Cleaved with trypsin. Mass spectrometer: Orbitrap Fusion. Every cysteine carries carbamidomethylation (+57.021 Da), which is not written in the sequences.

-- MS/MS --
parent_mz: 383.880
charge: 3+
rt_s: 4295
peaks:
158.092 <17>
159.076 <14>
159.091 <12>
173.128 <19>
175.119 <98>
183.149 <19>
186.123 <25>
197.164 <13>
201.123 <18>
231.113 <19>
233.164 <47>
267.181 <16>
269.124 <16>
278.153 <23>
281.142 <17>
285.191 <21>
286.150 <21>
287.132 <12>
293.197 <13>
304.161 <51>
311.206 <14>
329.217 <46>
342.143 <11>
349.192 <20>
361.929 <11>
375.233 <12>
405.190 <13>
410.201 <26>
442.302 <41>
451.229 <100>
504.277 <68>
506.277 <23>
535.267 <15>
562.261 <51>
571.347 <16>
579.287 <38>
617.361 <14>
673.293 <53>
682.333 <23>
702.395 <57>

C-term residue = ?
Arginine, symbol R.

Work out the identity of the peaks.
175.12 y_1 +R, 304.16 y_2 +E, 451.23 y_3 +F, 579.29 y_4 +Q, 329.22 b_3 +KTV, 442.30 b_4 +L, 571.35 b_5 +E, 158.09 y_1-17, 286.15 y_2-18, 287.13 y_2-17, 562.26 y_4-17, 281.14 y_4-18^2+, 311.21 b_3-18, 173.13 internal TV-28, 201.12 internal TV

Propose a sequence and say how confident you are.
#1 KTVLEQFER (very strong)